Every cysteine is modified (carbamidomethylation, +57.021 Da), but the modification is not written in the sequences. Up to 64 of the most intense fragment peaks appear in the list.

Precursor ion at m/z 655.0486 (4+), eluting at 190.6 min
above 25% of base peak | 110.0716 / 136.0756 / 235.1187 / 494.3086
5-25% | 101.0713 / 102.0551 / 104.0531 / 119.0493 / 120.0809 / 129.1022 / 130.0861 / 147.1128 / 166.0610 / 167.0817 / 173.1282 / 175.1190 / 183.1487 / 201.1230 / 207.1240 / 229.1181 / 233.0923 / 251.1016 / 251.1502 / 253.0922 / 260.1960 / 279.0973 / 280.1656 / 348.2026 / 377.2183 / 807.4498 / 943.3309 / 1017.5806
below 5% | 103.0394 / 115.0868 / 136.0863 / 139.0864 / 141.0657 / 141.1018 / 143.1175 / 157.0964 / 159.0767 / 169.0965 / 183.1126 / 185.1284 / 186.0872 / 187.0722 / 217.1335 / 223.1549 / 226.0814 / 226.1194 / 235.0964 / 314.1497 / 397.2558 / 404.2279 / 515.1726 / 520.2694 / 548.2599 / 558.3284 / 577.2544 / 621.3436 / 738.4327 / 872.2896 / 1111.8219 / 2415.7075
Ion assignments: imm. Q 101.0713; imm. M 104.0531; imm. H 110.0716; imm. F 120.0809; y1-H2O 129.1022; y1-NH3 130.0861; imm. Y 136.0756; internal-AP-CO 141.1018; y1 147.1128; internal-DA-CO 159.0767; internal-AP 169.0965; internal-LA 185.1284; internal-AN 186.0872; internal-DA 187.0722; internal-DL-CO 201.1230; internal-PH-CO 207.1240; internal-HI-CO 223.1549; internal-DL 229.1181; internal-PH 235.1187; a2 251.1016; internal-HI 251.1502; internal-DH 253.0922; y2 260.1960; b2 279.0973; internal-PHI 348.2026; y3 397.2558; y7-H3PO4^2 404.2279; y4 494.3086; internal-DHMM 515.1726; y6 738.4327; y7-H3PO4 807.4498; y9-H3PO4 1017.5806
Candidate: YDLANQDHMMDAPPLS[Phospho]PFPHIK
Confidence: strong, 90%
PTMs: phosphorylation on S16
Formula: C114H170N29O36PS2
Precursor mass error: +4.2 ppm
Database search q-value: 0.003
From protein: Retinoblastoma-like protein 1 (RBL1, P28749)
Position in protein: 949-970
Species: Homo sapiens
Observed mass: 2616.165 Da

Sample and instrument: Species of origin: Homo sapiens. Conditions of this sample: health: multiple myeloma; strain: MM.1S; extract: phosphopeptide enrichment (Fe3+-IMAC). Digestion enzyme: trypsin. Run on Q Exactive Plus, fragmented with HCD.